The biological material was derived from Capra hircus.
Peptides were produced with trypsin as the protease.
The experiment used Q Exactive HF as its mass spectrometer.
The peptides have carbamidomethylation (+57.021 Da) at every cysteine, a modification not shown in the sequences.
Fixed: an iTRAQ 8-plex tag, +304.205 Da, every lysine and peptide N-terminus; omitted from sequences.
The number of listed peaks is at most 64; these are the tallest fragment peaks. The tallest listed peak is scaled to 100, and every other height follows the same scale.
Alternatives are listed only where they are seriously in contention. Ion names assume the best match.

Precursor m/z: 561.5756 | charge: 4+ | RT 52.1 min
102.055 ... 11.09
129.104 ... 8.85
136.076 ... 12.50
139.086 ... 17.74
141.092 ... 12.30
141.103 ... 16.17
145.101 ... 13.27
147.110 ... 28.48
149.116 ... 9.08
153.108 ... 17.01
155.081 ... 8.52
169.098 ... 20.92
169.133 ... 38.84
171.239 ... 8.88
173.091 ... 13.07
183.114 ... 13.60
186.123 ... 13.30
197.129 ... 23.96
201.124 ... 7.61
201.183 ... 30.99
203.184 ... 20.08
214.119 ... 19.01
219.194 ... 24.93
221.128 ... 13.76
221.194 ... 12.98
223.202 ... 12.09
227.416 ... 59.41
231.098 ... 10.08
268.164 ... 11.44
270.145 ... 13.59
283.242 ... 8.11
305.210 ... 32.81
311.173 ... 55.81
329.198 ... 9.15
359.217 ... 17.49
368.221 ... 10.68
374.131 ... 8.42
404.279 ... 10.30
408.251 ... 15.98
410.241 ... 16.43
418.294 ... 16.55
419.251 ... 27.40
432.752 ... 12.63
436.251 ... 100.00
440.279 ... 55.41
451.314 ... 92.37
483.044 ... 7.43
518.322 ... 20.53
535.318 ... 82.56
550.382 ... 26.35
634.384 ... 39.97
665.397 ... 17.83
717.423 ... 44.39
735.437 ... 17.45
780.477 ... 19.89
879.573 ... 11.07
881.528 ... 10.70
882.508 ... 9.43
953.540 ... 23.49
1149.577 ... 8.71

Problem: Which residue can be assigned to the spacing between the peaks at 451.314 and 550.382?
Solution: It works out to 99.068, which fits valine (V) (residue mass 99.068).

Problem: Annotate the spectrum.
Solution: y1 +K at 451.314; y2 +V at 550.382; y4 +TE at 780.477; y5 +T at 881.528; b1 +M at 436.251; b2 +V at 535.318; b3 +V at 634.384; b4 +T at 735.437; b5 +F at 882.508; b6 +A at 953.540; y5-17^2+ at 432.752; b4-18 at 717.423; a1 at 408.251; APV internal at 268.164; PVNV internal at 410.241; imm. E at 102.055; whole tag at 305.210

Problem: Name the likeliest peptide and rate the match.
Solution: MVVTFAPVNVTTEVK, 0.99

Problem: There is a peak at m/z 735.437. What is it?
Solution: m/z 735.437 represents b4, namely the first 4 residues (MVVT), charge 1+.